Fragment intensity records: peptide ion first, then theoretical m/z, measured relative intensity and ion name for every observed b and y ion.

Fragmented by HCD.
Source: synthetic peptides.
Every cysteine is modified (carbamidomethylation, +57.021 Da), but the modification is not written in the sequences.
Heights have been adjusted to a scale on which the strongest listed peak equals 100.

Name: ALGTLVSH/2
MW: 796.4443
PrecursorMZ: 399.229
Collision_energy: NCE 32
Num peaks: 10
156.077 99 y(1)
185.128 29 b(2)
228.134 2 y(4)^2
242.150 5 b(3)
243.109 100 y(2)
342.177 29 y(3)
455.261 14 y(4)
556.309 7 y(5)
613.330 47 y(6)
726.414 2 y(7)

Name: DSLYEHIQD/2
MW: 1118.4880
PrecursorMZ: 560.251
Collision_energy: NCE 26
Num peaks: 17
134.045 11 y(1)
203.066 34 b(2)
262.103 9 y(2)
316.150 17 b(3)
375.187 5 y(3)
402.680 4 y(6)^2
459.222 21 y(7)^2
479.214 3 b(4)
493.733 4 b(8)^2
502.738 3 y(8)^2
512.246 16 y(4)
641.289 35 y(5)
745.315 8 b(6)
804.352 100 y(6)
858.399 13 b(7)
917.436 33 y(7)
986.458 7 b(8)

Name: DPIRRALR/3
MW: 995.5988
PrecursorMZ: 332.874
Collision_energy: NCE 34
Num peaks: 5
175.119 100 y(1)
258.174 50 y(4)^2
288.203 25 y(2)
359.240 75 y(3)
392.767 25 y(6)^2

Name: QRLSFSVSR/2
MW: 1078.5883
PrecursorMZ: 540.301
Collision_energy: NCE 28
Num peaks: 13
175.119 100 y(1)
262.151 9 y(2)
285.167 16 b(2)
361.219 9 y(3)
448.251 19 y(4)
476.272 6 y(8)^2
595.320 16 y(5)
632.352 9 b(5)
682.352 34 y(6)
719.383 16 b(6)
795.436 56 y(7)
818.452 31 b(7)
905.484 44 b(8)

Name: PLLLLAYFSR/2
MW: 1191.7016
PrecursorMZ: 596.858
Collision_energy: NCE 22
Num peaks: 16
175.119 5 y(1)
211.144 78 b(2)
262.151 10 y(2)
324.228 66 b(3)
409.219 13 y(3)
437.312 54 b(4)
491.790 6 y(8)^2
550.396 48 b(5)
572.283 42 y(4)
621.433 21 b(6)
643.320 95 y(5)
756.404 88 y(6)
784.497 10 b(7)
869.488 74 y(7)
982.572 100 y(8)
1095.656 12 y(9)

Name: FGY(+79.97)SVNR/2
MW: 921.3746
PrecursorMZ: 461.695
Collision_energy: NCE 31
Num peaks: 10
175.119 10 y(1)
205.097 14 b(2)
289.162 11 y(2)
388.160 8 y(6)^2
388.230 6 y(3)
448.127 5 b(3)
475.262 26 y(4)
535.159 2 b(4)
718.292 33 y(5)
775.313 100 y(6)

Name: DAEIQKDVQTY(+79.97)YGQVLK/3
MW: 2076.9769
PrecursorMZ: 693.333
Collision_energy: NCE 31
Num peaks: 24
147.113 39 y(1)
187.071 100 b(2)
244.166 14 y(4)^2
260.197 34 y(2)
316.114 90 b(3)
359.265 17 y(3)
429.198 11 b(4)
487.324 4 y(4)
526.247 15 y(8)^2
544.345 38 y(5)
557.257 3 b(5)
707.409 69 y(6)
761.371 42 y(12)^2
800.378 37 b(7)
825.400 11 y(13)^2
881.942 35 y(14)^2
899.447 26 b(8)
946.464 14 y(15)^2
950.438 35 y(7)
1027.505 9 b(9)
1051.486 70 y(8)
1179.545 4 y(9)
1278.613 12 y(10)
1393.640 12 y(11)

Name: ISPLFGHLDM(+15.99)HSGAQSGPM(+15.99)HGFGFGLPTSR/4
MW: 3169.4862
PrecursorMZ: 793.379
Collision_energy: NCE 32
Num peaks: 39
175.119 32 y(1)
201.123 64 b(2)
298.176 36 b(3)
411.260 7 b(4)
460.251 82 y(4)
558.329 11 b(5)
588.301 39 y(11)^2
615.350 18 b(6)
630.357 50 y(6)
636.300 7 y(19)^3
676.327 11 b(12)^2
704.838 11 b(13)^2
710.346 32 y(13)^2
730.998 25 y(21)^3
738.856 46 y(14)^2
769.341 11 y(22)^3
777.425 29 y(7)
782.372 43 y(15)^2
804.385 11 b(15)^2
807.035 18 y(23)^3
834.447 100 y(8)
846.402 21 y(16)^2
852.722 18 y(24)^3
866.727 7 b(25)^3
871.729 50 y(25)^3
876.412 14 b(17)^2
881.920 18 y(17)^2
910.431 57 y(18)^2
920.752 61 y(26)^3
953.947 50 y(19)^2
958.446 25 y(27)^3
970.455 32 b(28)^3
980.520 14 b(9)
981.515 68 y(9)
990.797 46 y(28)^3
1022.476 18 y(20)^2
1038.537 96 y(10)
1153.507 7 y(22)^2
1175.596 21 y(11)